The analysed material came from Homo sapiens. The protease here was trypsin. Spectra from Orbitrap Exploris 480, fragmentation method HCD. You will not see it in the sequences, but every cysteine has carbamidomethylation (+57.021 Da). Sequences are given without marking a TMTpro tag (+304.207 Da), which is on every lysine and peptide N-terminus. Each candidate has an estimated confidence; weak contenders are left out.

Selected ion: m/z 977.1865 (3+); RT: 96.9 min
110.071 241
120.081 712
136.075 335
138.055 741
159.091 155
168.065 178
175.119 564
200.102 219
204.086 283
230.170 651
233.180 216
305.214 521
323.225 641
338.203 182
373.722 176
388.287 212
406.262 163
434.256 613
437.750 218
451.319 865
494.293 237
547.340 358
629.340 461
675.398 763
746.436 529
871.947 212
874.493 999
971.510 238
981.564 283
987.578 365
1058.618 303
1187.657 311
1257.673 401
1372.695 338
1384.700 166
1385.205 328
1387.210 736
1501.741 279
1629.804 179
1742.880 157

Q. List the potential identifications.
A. ELQAQIAELQEDFESEKASR [0.99]

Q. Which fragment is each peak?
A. 120.081: imm F, 175.119: y1, 200.102: int. QA, 305.214: cleaved tag, 406.262: a1, 434.256: b1, 547.340: b2, 629.340: y8²⁺, 675.398: b3, 746.436: b4, 871.947: y12²⁺, 874.493: b5, 971.510: precursor-NH3³⁺, 981.564: y6, 987.578: b6, 1058.618: b7, 1187.657: b8, 1257.673: y8, 1372.695: y9, 1501.741: y10, 1629.804: y11, 1742.880: y12

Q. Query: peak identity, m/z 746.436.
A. m/z 746.436 corresponds to b4, i.e. the first 4 residues (ELQA), charge 1+.

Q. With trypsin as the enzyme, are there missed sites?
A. Count: 1. Location: after K17.

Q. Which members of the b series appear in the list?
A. b1, b2, b3, b4, b5, b6, b7 and b8.

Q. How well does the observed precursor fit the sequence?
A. The calculated m/z is 977.1848, so the error is +1.7 ppm.